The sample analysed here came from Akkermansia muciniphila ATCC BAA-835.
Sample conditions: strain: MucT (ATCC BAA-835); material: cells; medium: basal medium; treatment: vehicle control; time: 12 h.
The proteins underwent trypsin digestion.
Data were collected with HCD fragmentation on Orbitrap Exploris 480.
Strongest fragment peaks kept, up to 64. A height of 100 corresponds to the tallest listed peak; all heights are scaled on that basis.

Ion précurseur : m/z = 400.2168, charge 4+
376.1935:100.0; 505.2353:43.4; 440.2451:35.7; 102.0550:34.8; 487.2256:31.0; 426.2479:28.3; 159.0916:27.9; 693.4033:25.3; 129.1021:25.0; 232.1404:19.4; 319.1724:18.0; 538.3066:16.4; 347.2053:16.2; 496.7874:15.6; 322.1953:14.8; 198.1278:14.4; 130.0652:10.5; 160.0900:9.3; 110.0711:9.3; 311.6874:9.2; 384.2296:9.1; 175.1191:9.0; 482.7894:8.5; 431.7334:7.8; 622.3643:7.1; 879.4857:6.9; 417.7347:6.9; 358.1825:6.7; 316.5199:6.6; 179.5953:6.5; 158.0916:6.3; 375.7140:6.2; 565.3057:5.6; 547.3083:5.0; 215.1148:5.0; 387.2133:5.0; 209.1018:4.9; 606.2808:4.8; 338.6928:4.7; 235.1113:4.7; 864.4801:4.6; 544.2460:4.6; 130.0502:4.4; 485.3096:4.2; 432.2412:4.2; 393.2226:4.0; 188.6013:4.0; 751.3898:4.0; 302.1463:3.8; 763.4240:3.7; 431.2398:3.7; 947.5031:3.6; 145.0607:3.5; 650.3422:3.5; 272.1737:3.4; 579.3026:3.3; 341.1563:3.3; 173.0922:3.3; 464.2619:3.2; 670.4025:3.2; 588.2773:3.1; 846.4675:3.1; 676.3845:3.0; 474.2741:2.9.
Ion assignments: imm E = 102.0550, imm H = 110.0711, internal-GS = 145.0607, y1-NH3 = 158.0916, imm W = 159.0916, y3++ = 160.0900, internal-TA = 173.0922, y1 = 175.1191, y4-H2O++ = 179.5953, y4++ = 188.6013, internal-AH = 209.1018, y2-NH3 = 215.1148, y2 = 232.1404, y3-NH3 = 302.1463, b6++ = 311.6874, y3 = 319.1724, b7-NH3++ = 338.6928, b7++ = 347.2053, y4-H2O = 358.1825, y4 = 376.1935, internal-AIAH = 393.2226, b8-H2O++ = 431.2398, b8-NH3++ = 431.7334, b8++ = 440.2451, b5 = 485.3096, y5-H2O = 487.2256, b9++ = 496.7874, y5 = 505.2353, b10-H2O++ = 538.3066, b10++ = 547.3083, y6-H2O = 588.2773, y6 = 606.2808, b6 = 622.3643, b7-NH3 = 676.3845, b7 = 693.4033, b8 = 879.4857
Putative IDs:
  KTAIAHAWLTEGSGR (confidence 0.99)
Mods: none
Calculated monoisotopic mass: 1596.8372 Da
Bond coverage: 10 of 14
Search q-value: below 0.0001
Protein: Small ribosomal subunit protein uS9 (rpsI, B2URH5)
Position in protein: 14-28
Organism: Akkermansia muciniphila
Observed mass: 1596.838 Da